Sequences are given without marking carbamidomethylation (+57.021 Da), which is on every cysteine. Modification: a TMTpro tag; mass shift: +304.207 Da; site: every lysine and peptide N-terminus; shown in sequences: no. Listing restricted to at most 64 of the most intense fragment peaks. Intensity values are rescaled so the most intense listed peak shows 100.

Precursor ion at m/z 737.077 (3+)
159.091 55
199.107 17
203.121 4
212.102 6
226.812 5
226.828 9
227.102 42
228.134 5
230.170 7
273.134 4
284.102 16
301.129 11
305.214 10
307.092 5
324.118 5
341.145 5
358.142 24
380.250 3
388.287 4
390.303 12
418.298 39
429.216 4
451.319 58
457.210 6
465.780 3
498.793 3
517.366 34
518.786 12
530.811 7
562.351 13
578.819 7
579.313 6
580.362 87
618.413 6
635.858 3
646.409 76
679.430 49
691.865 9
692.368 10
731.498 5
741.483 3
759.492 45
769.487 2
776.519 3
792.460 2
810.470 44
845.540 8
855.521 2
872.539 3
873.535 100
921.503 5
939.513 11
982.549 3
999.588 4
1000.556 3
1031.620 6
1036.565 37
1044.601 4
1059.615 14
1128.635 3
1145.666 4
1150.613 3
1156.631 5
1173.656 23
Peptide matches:
#1 IVELNWNPEMVEK (99%)
Mods: only the fixed ones | Calculated monoisotopic mass: 2208.2110 Da | Bond coverage: 12 of 12 | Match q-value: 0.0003 | Protein match: Glutamine--fructose-6-phosphate aminotransferase [isomerizing] (glmS, Q6MHW0) | Species: Bdellovibrio bacteriovorus | Neutral mass: 2208.209 Da | Order taken from the database: none
Ion assignments: 451.319 is y1, 580.362 is y2, 679.430 is y3, 810.470 is y4, 939.513 is y5, 1036.565 is y6, 518.786 is y6 2+, 1150.613 is y7, 418.298 is b1, 517.366 is b2, 646.409 is b3, 759.492 is b4, 873.535 is b5, 1059.615 is b6, 1173.656 is b7, 562.351 is y2-H2O, 792.460 is y4-H2O, 921.503 is y5-H2O, 741.483 is b4-H2O, 855.521 is b5-H2O, 1156.631 is b7-NH3, 390.303 is a1, 618.413 is a3, 731.498 is a4, 845.540 is a5, 1031.620 is a6, 1145.666 is a7, 199.107 is int. PE-CO, 212.102 is int. NP, 227.102 is int. PE, 228.134 is int. LN, 273.134 is int. NW-CO, 301.129 is int. NW, 341.145 is int. NPE, 358.142 is int. PEM, 457.210 is int. PEMV, 159.091 is W immonium, 305.214 is cleaved tag

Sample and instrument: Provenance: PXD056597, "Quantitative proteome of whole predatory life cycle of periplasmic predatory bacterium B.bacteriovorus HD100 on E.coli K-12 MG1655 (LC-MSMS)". The biological source of the sample is Bdellovibrio bacteriovorus HD100. The sample: strain: HD100 and K-12 MG1655; material: cell pellet; genotype: wild type; medium: Ca/HEPES buffer. Enzyme used for proteolysis: trypsin. The mass spectrometer was Orbitrap Fusion Lumos.